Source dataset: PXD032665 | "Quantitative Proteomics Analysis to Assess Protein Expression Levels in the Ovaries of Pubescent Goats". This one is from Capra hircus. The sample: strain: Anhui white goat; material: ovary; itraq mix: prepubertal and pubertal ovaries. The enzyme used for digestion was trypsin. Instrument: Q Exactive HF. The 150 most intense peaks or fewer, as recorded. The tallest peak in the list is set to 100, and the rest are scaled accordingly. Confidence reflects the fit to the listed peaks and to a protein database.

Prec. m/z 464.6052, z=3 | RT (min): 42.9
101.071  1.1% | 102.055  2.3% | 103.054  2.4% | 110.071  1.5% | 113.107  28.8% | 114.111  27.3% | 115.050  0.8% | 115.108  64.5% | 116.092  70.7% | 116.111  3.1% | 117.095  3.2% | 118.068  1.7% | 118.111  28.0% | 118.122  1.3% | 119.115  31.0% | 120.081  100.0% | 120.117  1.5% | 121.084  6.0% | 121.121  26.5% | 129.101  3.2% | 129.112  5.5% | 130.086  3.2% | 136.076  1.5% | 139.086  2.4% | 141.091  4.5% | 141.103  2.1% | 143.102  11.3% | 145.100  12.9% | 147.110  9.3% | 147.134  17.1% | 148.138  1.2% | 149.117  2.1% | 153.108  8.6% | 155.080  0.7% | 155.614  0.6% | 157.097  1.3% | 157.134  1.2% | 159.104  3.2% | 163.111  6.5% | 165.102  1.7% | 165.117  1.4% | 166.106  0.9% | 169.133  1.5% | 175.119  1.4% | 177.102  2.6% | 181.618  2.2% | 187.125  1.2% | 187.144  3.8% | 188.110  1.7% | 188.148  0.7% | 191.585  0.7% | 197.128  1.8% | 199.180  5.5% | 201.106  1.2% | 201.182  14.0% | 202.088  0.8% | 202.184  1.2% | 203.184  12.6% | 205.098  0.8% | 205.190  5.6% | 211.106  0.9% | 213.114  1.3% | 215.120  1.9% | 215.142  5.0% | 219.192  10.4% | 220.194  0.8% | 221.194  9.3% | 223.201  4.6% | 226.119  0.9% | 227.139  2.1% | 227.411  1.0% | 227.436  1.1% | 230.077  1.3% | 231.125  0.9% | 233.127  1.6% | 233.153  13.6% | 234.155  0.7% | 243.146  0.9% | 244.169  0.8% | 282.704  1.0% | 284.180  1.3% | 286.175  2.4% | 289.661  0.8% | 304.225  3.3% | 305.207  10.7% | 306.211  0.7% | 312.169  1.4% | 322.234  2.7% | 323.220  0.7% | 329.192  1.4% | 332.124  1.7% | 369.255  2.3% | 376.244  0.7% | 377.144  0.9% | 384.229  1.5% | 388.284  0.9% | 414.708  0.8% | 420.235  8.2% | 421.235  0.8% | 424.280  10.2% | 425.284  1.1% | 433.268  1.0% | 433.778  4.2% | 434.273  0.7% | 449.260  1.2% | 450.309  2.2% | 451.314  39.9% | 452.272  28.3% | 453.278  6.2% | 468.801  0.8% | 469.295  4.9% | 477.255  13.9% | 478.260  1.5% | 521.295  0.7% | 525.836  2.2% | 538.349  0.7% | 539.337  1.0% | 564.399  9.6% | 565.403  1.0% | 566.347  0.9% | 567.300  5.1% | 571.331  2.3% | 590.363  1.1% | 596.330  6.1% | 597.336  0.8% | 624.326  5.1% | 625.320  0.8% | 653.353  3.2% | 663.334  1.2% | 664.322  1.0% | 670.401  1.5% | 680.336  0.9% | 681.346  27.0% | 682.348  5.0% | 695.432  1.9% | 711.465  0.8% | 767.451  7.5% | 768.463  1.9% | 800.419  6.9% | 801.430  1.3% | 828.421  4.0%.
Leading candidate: (itraq8)-DGFGFIK(itraq8)
Confidence: 0.99
Next best: none found
Modifications: an iTRAQ 8-plex tag on the N-terminus and an iTRAQ 8-plex tag on K7; Calculated monoisotopic mass: 1390.8070 Da; Bonds covered: 6 of 6; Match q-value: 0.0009; Measured neutral mass: 1390.794 Da; Order not shown by the fragments: none
Fragment annotation: 113.107 (tag reporter), 114.111 (tag reporter), 115.108 (tag reporter), 116.111 (tag reporter), 118.111 (tag reporter), 118.122 (tag reporter), 119.115 (tag reporter), 120.117 (tag reporter), 121.121 (tag reporter), 282.704 (y2²⁺), 420.235 (b1), 421.235 (b1 isotope), 449.260 (a2), 451.314 (y1), 477.255 (b2), 478.260 (b2 isotope), 564.399 (y2), 565.403 (y2 isotope), 596.330 (a3), 597.336 (a3 isotope), 624.326 (b3), 653.353 (a4), 663.334 (b4-H2O), 681.346 (b4), 682.348 (b4 isotope), 711.465 (y3), 800.419 (a5), 828.421 (b5)